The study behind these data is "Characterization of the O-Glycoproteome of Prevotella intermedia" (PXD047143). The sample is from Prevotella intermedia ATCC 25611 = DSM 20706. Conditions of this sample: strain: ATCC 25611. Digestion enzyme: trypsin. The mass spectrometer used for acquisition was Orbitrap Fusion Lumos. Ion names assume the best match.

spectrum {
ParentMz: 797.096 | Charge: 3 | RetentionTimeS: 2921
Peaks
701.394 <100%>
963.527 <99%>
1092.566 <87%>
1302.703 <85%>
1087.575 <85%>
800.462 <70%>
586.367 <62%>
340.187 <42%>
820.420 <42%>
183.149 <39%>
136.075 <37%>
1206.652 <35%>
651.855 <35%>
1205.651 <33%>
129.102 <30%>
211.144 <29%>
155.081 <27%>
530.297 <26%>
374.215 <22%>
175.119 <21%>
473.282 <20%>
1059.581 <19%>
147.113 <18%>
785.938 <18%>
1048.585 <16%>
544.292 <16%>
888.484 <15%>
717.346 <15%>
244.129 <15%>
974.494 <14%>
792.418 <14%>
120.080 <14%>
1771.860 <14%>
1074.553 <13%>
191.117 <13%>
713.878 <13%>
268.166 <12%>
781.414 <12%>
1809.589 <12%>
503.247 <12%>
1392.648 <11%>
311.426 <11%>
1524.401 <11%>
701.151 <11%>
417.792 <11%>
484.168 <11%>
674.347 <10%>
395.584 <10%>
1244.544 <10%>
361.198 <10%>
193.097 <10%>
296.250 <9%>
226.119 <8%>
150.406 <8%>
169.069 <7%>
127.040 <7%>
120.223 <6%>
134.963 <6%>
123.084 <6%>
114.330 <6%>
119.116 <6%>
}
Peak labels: {"y1 +R": 175.119, "y3 +AQ": 374.215, "y4 +V": 473.282, "y5 +I": 586.367, "y6 +D": 701.394, "y7 +V": 800.462, "y8 +Y": 963.527, "y9 +E": 1092.566, "y10 +L": 1205.651, "y11 +P": 1302.703, "y11²⁺": 651.855, "b2 +KD": 244.129, "b7": 820.420, "b9 +PG": 974.494, "b10 +L": 1087.575, "b10²⁺": 544.292, "b13²⁺ +PLE": 713.878, "y9-H2O": 1074.553, "b2-H2O": 226.119, "a10": 1059.581, "int PG": 155.081, "int IP-CO": 183.149, "int IP": 211.144, "int GIP": 268.166, "int PLE": 340.187, "int PLEY": 503.247, "int PLEYVD": 717.346, "immonium Y": 136.075, "y10+i": 1206.652}
Putative IDs:
#1 KDYKDGIPGLPLEYVDIVAQR	99%
Molecular formula: C109H173N27O33; Intensity explained: 75%; Protein match: Hydrolase (CTM58_06675, A0A2M8TV22); Position in protein: 100-120; Observed mass: 2388.266 Da